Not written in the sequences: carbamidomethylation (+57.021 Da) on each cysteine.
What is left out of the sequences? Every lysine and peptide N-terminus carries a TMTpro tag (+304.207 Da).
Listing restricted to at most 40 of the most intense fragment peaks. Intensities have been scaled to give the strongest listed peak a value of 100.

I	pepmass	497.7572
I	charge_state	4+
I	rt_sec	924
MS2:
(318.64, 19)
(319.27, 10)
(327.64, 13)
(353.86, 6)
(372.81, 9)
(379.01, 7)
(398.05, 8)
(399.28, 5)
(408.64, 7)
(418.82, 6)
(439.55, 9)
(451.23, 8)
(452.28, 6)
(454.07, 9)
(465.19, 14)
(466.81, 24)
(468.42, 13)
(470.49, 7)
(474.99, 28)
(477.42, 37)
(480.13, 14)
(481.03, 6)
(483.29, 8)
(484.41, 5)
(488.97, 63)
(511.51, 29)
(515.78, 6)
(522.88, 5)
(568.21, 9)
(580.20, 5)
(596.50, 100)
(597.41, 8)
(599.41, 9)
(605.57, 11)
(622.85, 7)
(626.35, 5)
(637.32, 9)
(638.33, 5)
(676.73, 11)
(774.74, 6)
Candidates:
#1 CDGCGLNYHKR | 99%
Molecular formula: C71[13C]14H136N22[15N]4O24S2; Precursor error: -0.8 ppm; Bond coverage: 8 of 10; Organism: Homo sapiens
Explained peaks:
596.50: y7++
511.51: y5++
465.19: b1
605.57: b10+++
676.73: y8++
568.21: y6++
372.81: y3++
637.32: b3
622.85: b8++
580.20: b2

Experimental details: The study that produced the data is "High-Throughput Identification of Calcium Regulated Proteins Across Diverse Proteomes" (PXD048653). Material from Homo sapiens was analysed. HEK293T lysate mixed with EGTA, CaCl2, MgCl2 or both, heated 42-62 °C, soluble fraction collected; reduced, alkylated, SP3 cleanup, LysC/trypsin digestion, TMTpro labelling, fractionation; Orbitrap Eclipse LC-MS/MS. The sample: strain: HEK293T; material: cell lysate, soluble fraction after heating; treatment: thermal gradient 42-62 °C (PISA); fraction: 3. The digestion used trypsin. Fragment spectra were generated by CID and measured on Orbitrap Eclipse. Fragment m/z values are accurate only to about 0.5.